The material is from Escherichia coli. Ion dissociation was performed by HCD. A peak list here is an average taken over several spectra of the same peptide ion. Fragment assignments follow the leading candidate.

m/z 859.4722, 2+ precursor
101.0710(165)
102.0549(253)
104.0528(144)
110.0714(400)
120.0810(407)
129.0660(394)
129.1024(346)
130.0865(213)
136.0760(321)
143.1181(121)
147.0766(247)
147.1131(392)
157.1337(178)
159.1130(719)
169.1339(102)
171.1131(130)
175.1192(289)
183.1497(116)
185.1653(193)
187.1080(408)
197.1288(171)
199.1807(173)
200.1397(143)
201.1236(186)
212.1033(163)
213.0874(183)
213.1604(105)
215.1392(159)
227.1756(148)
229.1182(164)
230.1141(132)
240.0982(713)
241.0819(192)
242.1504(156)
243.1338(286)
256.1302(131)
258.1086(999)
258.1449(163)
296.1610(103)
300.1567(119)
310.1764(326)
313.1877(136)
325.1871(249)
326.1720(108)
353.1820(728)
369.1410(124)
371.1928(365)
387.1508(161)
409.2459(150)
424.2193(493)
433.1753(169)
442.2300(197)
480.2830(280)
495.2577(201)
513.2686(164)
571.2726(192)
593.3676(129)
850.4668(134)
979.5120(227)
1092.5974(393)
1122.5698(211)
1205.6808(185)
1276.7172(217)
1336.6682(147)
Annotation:
- 147.1131: y1
- 310.1764: y2
- 409.2459: y3
- 480.2830: y4
- 593.3676: y5
- 850.4668: y7
- 979.5120: y8
- 1092.5974: y9
- 1205.6808: y10
- 1276.7172: y11
- 258.1086: b2
- 371.1928: b3
- 442.2300: b4
- 513.2686: b5
- 129.1024: y1-18
- 130.0865: y1-17
- 240.0982: b2-18
- 241.0819: b2-17
- 353.1820: b3-18
- 424.2193: b4-18
- 495.2577: b5-18
- 102.0549: a1
- 230.1141: a2
- 143.1181: int(AV-28)
- 171.1131: int(AV)
- 199.1807: int(II-28)
- 215.1392: int(IE-28)
- 227.1756: int(II)
- 242.1504: int(QL)
- 243.1338: int(IE)
- 313.1877: int(QLA)
- 369.1410: int(EEQ-18)
- 387.1508: int(EEQ)
- 101.0710: imm(Q)
- 136.0760: imm(Y)
Proposed peptide: EQLAAIIEEQLAVYK, probability 0.99
Chemical formula: C78H128N18O25; Matched intensity: 60%; Cleavages seen: 12 of 14; Protein match: Chromosome partition protein MukF (mukF, P60293); Location: 356-370; Order taken from the database: E1-Q2, E9-Q10